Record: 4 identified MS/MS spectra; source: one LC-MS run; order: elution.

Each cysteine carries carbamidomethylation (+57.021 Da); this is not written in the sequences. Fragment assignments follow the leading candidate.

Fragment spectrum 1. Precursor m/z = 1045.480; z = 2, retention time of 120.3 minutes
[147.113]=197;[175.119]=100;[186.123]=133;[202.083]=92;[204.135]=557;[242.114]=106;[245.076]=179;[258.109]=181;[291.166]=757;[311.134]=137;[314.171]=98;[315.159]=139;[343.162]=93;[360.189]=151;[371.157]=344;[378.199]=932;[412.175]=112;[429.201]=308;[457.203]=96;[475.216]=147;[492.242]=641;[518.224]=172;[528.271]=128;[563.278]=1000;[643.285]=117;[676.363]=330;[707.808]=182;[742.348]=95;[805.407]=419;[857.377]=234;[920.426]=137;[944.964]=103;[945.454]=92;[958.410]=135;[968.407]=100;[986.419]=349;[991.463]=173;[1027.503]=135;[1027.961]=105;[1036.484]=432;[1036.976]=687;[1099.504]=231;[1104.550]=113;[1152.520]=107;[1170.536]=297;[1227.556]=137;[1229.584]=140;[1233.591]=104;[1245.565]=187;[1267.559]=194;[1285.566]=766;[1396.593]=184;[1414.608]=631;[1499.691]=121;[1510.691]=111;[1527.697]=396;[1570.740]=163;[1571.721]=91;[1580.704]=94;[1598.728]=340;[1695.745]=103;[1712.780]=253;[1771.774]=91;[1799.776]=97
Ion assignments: y6 = 563.28, y4 = 378.20, b11 = 1285.57, y3 = 291.17, parent-NH3++ = 1036.98, y5 = 492.24, b12 = 1414.61, y2 = 204.14, parent-H2O++ = 1036.48, y8 = 805.41, b13 = 1527.70, b8 = 986.42, b14 = 1598.73, y7 = 676.36, internal DELA = 429.20, b10 = 1170.54, b15 = 1712.78, b7 = 857.38, b9 = 1099.50, y1 = 147.11, b11-H2O = 1267.56, b12-H2O = 1396.59, b12++ = 707.81, internal QE = 258.11, internal DE = 245.08, y10 = 991.46, a14 = 1570.74, y4-H2O = 360.19, y5-NH3 = 475.22, y9 = 920.43, b3-H2O = 311.13, y2-H2O = 186.12, a13 = 1499.69, b11++ = 643.29, y11 = 1104.55, b10-H2O = 1152.52, y12 = 1233.59, b15-NH3 = 1695.75, b8-H2O = 968.41, internal ELA = 314.17, b4 = 457.20, b6 = 742.35, b14-H2O = 1580.70, internal NS = 202.08, y17++ = 945.45
Leading candidate: Q[Deamidated]AQQERDELADEIANSSGK
Confidence: 95%
Modified residues: deamidation on Q1
Theoretical neutral mass: 2088.9560 Da
Neutral mass: 2088.945 Da

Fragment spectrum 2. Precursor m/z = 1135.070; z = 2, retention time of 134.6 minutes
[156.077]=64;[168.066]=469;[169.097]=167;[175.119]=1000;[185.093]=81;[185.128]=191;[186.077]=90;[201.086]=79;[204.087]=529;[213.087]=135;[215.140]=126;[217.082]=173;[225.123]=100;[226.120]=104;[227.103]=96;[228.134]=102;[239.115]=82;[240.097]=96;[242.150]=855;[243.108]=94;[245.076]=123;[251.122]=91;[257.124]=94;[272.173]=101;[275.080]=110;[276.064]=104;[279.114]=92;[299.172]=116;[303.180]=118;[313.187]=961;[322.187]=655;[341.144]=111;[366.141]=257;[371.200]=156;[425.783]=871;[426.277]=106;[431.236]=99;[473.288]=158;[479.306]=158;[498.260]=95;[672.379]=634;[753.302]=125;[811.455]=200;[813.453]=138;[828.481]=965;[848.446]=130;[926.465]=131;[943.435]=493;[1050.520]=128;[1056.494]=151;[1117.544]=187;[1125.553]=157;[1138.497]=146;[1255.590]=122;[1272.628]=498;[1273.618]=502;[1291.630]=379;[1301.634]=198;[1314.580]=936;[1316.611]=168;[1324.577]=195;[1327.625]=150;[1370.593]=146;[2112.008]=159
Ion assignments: y1 = 175.12, y7 = 828.48, b3 = 313.19, b2 = 242.15, y6 = 672.38, y11 = 1272.63, y7-NH3 = 811.46, y4 = 473.29, b10 = 1125.55, y2 = 303.18, internal QGL = 299.17, b2-NH3 = 225.12, internal AQG = 257.12
Leading candidate: IQALQQQADEAEDRAQGLQR selected as M+1
Confidence: 90%
Modified residues: none
Theoretical neutral mass: 2267.1254 Da
Neutral mass: 2268.125 Da (M+1 peak)

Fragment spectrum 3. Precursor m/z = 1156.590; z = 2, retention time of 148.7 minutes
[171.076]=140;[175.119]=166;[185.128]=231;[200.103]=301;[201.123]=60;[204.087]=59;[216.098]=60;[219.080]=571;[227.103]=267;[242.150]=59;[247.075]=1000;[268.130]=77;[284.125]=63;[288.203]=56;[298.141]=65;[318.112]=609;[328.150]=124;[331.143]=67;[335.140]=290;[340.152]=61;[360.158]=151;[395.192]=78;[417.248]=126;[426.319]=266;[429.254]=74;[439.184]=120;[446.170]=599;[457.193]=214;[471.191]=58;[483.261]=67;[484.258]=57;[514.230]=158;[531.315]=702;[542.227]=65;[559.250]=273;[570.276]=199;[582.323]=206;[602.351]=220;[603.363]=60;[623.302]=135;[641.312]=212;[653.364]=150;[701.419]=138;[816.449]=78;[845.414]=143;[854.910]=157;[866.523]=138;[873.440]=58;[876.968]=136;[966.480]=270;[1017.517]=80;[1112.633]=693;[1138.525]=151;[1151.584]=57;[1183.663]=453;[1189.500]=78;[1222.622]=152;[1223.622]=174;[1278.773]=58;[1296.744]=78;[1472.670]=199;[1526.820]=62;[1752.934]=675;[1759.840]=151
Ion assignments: b2 = 247.08, y5 = 531.32, y11 = 1112.63, y17 = 1752.93, b3 = 318.11, b4 = 446.17, a2 = 219.08, y12 = 1183.66, internal AQ = 200.10, b5 = 559.25, internal PE = 227.10, internal IA = 185.13, y6 = 602.35, internal PETE = 457.19, internal PETEIA = 641.31, internal PAKDVA = 582.32, internal PETEI = 570.28, y7 = 701.42, y17++ = 876.97, internal PET = 328.15, y8 = 816.45, y13 = 1296.74, internal MAQ = 331.14, b5-NH3 = 542.23, y15 = 1526.82, internal TV = 201.12, internal QL = 242.15
Leading candidate: DMAQLPETEIAPAKDVAPSTVK selected as M+1
Confidence: 90%
Modified residues: none
Theoretical neutral mass: 2310.1777 Da
Neutral mass: 2311.165 Da (M+1 peak)

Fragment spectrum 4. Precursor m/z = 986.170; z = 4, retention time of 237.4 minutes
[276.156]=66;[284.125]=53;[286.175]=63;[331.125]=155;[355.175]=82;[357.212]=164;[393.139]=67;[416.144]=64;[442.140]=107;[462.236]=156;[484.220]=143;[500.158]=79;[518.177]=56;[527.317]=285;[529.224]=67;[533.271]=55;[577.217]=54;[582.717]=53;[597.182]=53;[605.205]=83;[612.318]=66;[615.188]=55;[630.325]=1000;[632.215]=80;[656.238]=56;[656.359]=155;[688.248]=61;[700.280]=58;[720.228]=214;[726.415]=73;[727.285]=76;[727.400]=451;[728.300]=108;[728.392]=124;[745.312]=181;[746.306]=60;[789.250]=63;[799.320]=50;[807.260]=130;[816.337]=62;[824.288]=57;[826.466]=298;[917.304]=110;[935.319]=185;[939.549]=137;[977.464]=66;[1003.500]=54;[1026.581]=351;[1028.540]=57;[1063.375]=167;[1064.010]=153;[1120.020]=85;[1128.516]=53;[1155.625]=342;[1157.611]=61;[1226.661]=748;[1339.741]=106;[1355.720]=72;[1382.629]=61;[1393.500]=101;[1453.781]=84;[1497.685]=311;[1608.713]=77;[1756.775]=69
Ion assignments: y5 = 630.33, b5 = 720.23, b7 = 935.32, b8 = 1063.38, y3 = 462.24, internal DSQ = 331.13, y17++ = 1064.01, internal PAWE = 484.22, b6 = 807.26, b7-H2O = 917.30, b3 = 442.14, b11 = 1393.50, b4 = 605.21, internal PAW = 355.18, y11 = 1355.72, internal NDY = 393.14, y5-H2O = 612.32, y2 = 276.16, b6-H2O = 789.25, b11-H2O++ = 688.25, y4 = 533.27, internal DPA = 284.13, b9++ = 582.72
Leading candidate: [Acetyl]-M[Oxidation]DHYDSQQTNDYMQPEEDWDRDLLLDPAWEK
Confidence: 90%
Modified residues: acetylation on the N-terminus and oxidation on M1
Theoretical neutral mass: 3940.6469 Da
Neutral mass: 3940.651 Da

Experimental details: Organism(s): Homo sapiens. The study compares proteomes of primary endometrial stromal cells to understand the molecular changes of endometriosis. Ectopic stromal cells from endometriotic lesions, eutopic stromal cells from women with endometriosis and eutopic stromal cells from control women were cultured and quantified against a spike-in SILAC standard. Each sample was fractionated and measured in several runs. Sample conditions: material: eutopic endometrial stromal cells; clinical group: control (no endometriosis); method: SILAC spike-in standard, Q Exactive LC-MS/MS. The digesting enzyme was trypsin. Frag. method: HCD.